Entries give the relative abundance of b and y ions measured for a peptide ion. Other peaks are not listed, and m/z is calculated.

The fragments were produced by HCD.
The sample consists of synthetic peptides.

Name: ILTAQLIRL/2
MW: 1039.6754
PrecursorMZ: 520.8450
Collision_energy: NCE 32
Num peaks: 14
227.18 30 b2
288.20 10 y2
321.72 2 y5(2+)
328.22 6 b3
399.26 2 b4
401.29 11 y3
455.30 9 b8(2+)
514.37 16 y4
527.32 2 b5
642.43 25 y5
713.47 28 y6
814.51 100 y7
909.59 3 b8
927.60 15 y8

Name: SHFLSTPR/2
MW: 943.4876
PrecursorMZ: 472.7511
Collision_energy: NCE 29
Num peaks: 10
175.12 4 y1
225.10 85 b2
272.17 4 y2
372.17 26 b3
373.22 2 y3
429.24 18 y7(2+)
460.25 19 y4
485.25 3 b4
573.34 43 y5
720.40 100 y6

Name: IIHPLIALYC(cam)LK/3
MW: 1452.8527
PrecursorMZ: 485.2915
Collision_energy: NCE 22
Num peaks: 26
147.11 1 y1
227.18 2 b2
260.20 3 y2
287.69 9 b5(2+)
292.15 10 y4(2+)
344.23 11 b6(2+)
348.69 22 y5(2+)
364.23 13 b3
379.75 20 b7(2+)
384.21 12 y6(2+)
420.23 16 y3
436.29 6 b8(2+)
440.75 3 y7(2+)
461.29 4 b4
545.82 3 y9(2+)
574.37 50 b5
583.29 100 y4
614.35 8 y10(2+)
670.89 6 y11(2+)
687.46 46 b6
696.37 56 y5
758.49 61 b7
767.41 53 y6
871.58 7 b8
880.50 5 y7
1090.63 3 y9

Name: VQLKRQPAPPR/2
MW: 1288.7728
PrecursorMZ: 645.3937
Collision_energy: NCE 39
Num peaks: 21
175.12 64 y1
228.13 95 b2
272.17 20 y2
341.22 16 b3
369.22 54 y3
377.24 11 b6(2+)
411.24 11 y7(2+)
440.26 8 y4
475.29 6 y8(2+)
509.81 23 b9(2+)
531.83 16 y9(2+)
537.31 100 y5
558.34 6 b10(2+)
595.86 13 y10(2+)
625.41 30 b5
665.37 46 y6
753.47 21 b6
850.53 6 b7
921.56 67 b8
1018.62 9 b9
1115.67 9 b10

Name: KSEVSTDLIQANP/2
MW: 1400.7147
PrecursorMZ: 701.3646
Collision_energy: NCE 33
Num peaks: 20
116.07 88 y1
216.13 3 b2
230.11 20 y2
301.15 4 y3
345.18 3 b3
374.18 2 b7(2+)
429.21 3 y4
430.72 10 b8(2+)
444.25 16 b4
487.26 8 b9(2+)
531.28 6 b5
551.29 4 b10(2+)
586.81 8 b11(2+)
632.33 5 b6
747.35 41 b7
860.44 100 b8
973.52 66 b9
1101.58 14 b10
1172.62 12 b11
1286.66 5 b12

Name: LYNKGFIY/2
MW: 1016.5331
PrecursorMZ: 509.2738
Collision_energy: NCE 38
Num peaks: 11
182.08 100 y1
277.15 31 b2
295.17 10 y2
391.20 9 b3
519.29 13 b4
576.31 19 b5
627.35 17 y5
723.38 50 b6
741.39 17 y6
836.47 3 b7
904.46 4 y7

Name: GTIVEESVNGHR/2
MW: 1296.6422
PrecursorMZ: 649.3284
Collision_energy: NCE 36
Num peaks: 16
159.08 7 b2
175.12 23 y1
272.16 19 b3
312.18 5 y2
369.20 10 y3
371.23 4 b4
399.70 1 y7(2+)
464.22 2 y8(2+)
483.24 20 y4
513.75 4 y9(2+)
582.31 14 y5
669.34 48 y6
798.39 58 y7
927.43 100 y8
1026.50 55 y9
1139.58 5 y10